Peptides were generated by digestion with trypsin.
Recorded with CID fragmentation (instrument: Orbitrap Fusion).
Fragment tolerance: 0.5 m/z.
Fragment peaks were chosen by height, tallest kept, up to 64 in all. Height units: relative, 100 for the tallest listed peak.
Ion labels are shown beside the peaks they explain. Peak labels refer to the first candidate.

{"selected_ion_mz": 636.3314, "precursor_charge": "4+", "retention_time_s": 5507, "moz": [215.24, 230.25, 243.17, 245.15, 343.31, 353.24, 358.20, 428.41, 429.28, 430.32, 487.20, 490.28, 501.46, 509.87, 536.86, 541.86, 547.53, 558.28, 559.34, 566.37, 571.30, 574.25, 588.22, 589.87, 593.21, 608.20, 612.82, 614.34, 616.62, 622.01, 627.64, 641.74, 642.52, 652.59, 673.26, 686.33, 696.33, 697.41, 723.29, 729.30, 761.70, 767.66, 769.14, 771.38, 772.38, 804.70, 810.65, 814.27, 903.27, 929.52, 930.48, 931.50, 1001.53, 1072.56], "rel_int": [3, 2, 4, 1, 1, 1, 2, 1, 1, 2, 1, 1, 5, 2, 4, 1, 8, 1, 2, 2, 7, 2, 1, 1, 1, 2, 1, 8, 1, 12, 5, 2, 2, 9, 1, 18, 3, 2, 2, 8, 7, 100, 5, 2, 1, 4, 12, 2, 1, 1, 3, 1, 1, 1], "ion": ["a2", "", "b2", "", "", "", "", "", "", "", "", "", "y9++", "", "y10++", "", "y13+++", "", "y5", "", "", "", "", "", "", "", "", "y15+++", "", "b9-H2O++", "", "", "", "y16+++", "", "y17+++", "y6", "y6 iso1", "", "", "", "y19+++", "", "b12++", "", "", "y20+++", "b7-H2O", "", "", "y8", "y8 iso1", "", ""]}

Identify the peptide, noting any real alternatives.
LEDETDEAK[+229.1629]PLAAYAHEALAR (confidence 0.99)

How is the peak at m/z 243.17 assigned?
m/z 243.17: b2, the first 2 residues (LE), charge 1+.

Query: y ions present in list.
y5, y6, y8, y9, y10, y13, y15, y16, y17, y19 and y20.